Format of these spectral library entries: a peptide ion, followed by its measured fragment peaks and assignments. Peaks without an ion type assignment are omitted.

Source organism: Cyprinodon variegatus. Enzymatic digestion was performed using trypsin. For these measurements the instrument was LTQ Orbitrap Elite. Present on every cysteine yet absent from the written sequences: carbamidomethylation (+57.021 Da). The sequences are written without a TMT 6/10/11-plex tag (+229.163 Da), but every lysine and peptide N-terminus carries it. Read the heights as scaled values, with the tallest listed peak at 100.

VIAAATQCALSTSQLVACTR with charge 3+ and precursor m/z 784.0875
1. 175.119 , 21 <y1>
2. 230.170 , 31 <tag ion>
3. 329.239 , 22 <b1>
4. 442.322 , 15 <b2>
5. 507.233 , 26 <y4>
6. 513.359 , 22 <b3>
7. 584.398 , 59 <b4>
8. 606.297 , 14 <y5>
9. 655.433 , 100 <b5>
10. 719.390 , 22 <y6>
11. 1122.552 , 26 <y10>
How sure: 99%

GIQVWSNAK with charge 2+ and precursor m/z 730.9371
1. 159.092 , 9 <imm(W)>
2. 230.170 , 87 <tag ion>
3. 259.197 , 8 <a1>
4. 287.192 , 50 <b1>
5. 372.282 , 35 <a2>
6. 376.277 , 20 <y1>
7. 400.276 , 32 <b2>
8. 447.312 , 20 <y2>
9. 500.337 , 13 <a3>
10. 528.334 , 100 <b3>
11. 561.355 , 20 <y3>
12. 599.407 , 12 <a4>
13. 627.402 , 52 <b4>
14. 648.388 , 36 <y4>
15. 813.478 , 13 <b5>
16. 834.465 , 23 <y5>
17. 1014.555 , 9 <b7>
How sure: 99%

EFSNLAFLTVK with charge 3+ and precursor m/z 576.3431
1. 120.081 , 44 <imm(F)>
2. 230.170 , 19 <tag ion>
3. 331.219 , 4 <a1>
4. 359.213 , 8 <b1>
5. 376.276 , 45 <y1>
6. 475.345 , 16 <y2>
7. 506.282 , 17 <b2>
8. 593.314 , 19 <b3>
9. 671.472 , 5 <y4-H2O>
10. 679.361 , 13 <a4>
11. 689.346 , 11 <b4-H2O>
12. 689.474 , 12 <y4>
13. 707.356 , 100 <b4>
14. 792.443 , 20 <a5>
15. 820.439 , 31 <b5>
16. 836.548 , 5 <y5>
17. 863.477 , 5 <a6>
18. 891.477 , 32 <b6>
How sure: 99%

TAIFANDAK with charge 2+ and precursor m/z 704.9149
1. 120.081 , 6 <imm(F)>
2. 230.170 , 100 <tag ion>
3. 303.223 , 17 <a1>
4. 331.217 , 22 <b1>
5. 374.261 , 13 <a2>
6. 376.276 , 26 <y1>
7. 402.255 , 52 <b2>
8. 447.312 , 41 <y2>
9. 487.344 , 12 <a3>
10. 515.339 , 26 <b3>
11. 562.341 , 6 <y3>
12. 662.406 , 15 <b4>
13. 676.381 , 8 <y4>
14. 733.442 , 7 <b5>
15. 747.417 , 11 <y5>
16. 894.487 , 12 <y6>
17. 962.508 , 15 <b7>
How sure: 99%

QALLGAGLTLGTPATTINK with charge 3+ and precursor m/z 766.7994
1. 230.170 , 63 <tag ion>
2. 358.229 , 13 <b1>
3. 376.274 , 16 <y1>
4. 429.265 , 27 <b2>
5. 490.318 , 21 <y2>
6. 542.348 , 27 <b3>
7. 603.399 , 16 <y3>
8. 655.432 , 13 <b4>
9. 712.451 , 25 <b5>
10. 783.487 , 11 <b6>
11. 805.497 , 14 <y5>
12. 840.516 , 100 <b7>
13. 973.581 , 17 <y7>
How sure: 99%

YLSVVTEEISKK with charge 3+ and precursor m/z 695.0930
1. 136.076 , 20 <imm(Y)>
2. 230.170 , 100 <tag ion>
3. 365.238 , 18 <a1>
4. 367.272 , 4 <y2^2>
5. 376.275 , 19 <y1>
6. 393.233 , 31 <b1>
7. 410.787 , 4 <y3^2>
8. 467.329 , 5 <y4^2>
9. 478.323 , 3 <a2>
10. 506.317 , 17 <b2>
11. 531.850 , 6 <y5^2>
12. 575.338 , 5 <b3-H2O>
13. 593.349 , 32 <b3>
14. 664.425 , 6 <a4>
15. 689.421 , 4 <precursor-NH3^3>
16. 692.418 , 26 <b4>
17. 733.532 , 6 <y2>
18. 789.481 , 3 <y10^2>
19. 791.482 , 14 <b5>
20. 820.566 , 13 <y3>
21. 874.518 , 3 <b6-H2O>
22. 892.534 , 3 <b6>
23. 933.646 , 6 <y4>
24. 1191.728 , 5 <y6>
25. 1292.784 , 18 <y7>
How sure: 99%